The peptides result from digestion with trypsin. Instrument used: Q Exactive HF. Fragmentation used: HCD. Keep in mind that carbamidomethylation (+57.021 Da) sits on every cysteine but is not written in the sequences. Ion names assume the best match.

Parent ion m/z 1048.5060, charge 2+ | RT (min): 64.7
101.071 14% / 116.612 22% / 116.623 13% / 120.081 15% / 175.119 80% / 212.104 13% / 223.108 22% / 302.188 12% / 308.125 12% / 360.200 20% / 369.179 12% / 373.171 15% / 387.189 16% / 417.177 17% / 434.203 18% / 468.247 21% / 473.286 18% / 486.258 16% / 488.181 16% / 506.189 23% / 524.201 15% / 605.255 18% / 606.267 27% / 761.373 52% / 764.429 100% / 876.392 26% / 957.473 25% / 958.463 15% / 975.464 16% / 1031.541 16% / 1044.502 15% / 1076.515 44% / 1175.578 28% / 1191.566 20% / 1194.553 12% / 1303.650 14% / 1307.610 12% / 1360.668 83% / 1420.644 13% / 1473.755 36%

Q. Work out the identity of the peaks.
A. 175.119 [y_1 +R], 360.200 [y_4 +GGA], 473.286 [y_5 +I], 761.373 [y_7 +QC], 876.392 [y_8 +D], 975.464 [y_9 +V], 1076.515 [y_10 +T], 1175.578 [y_11 +V], 1303.650 [y_12 +Q], 1360.668 [y_13 +G], 1473.755 [y_14 +I], 308.125 [b_3 +SYG], 524.201 [b_5 +SE], 957.473 [y_9-H2O], 506.189 [b_5-H2O], 605.255 [b_6-H2O], 223.108 [a_2], 373.171 [int GSEV], 101.071 [imm. Q]

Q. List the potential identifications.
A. SYGSEVIGQVTVDQCIGGAR (0.99)

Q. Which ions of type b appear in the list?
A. b3 and b5.

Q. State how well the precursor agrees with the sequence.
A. m/z calculated: 1048.5075. Resulting error: -1.4 ppm.